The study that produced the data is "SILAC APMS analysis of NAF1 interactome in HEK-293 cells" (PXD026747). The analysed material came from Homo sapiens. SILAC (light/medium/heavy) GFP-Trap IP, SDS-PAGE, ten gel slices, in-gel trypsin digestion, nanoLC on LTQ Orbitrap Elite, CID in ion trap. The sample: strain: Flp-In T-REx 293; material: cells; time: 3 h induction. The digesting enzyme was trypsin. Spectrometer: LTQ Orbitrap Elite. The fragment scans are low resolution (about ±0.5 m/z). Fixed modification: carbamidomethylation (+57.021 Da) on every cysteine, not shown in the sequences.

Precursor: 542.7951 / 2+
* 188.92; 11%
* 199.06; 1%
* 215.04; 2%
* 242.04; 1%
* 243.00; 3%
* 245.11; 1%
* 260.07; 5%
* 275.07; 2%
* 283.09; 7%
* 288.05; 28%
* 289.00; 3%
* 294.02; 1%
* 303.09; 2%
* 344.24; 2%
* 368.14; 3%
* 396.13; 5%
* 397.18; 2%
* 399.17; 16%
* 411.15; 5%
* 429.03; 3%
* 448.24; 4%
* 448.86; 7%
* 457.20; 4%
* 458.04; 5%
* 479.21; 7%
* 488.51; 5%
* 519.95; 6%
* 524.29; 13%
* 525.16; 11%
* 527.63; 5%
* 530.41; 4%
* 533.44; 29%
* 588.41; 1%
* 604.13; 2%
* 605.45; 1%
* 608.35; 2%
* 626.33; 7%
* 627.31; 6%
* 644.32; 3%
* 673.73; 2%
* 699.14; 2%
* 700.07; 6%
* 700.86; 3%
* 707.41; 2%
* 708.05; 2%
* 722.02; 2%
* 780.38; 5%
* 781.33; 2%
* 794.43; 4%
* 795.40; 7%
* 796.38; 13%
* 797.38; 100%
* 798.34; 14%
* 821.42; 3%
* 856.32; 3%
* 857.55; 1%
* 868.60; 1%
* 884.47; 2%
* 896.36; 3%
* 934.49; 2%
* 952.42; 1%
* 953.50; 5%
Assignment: MGVPYCIIK(+4.03) [firm]
Formula: C49H77[2H]4N11O12S2
Precursor error: -0.2 ppm
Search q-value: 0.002
Protein match: Large ribosomal subunit protein eL8 (RPL7A, P62424)
Residues: 177-185
Species: Homo sapiens
Interpreted peaks: b2 188.92 | a3 260.07 | b3 288.05 | y6++ 399.17 | precursor-H2O++ 533.44 | y6-NH3 780.38 | y6-NH3 isotope 781.33 | y6 797.38 | y6 isotope 798.34 | b7 821.42 | y7 896.36 | b8 934.49 | y8 953.50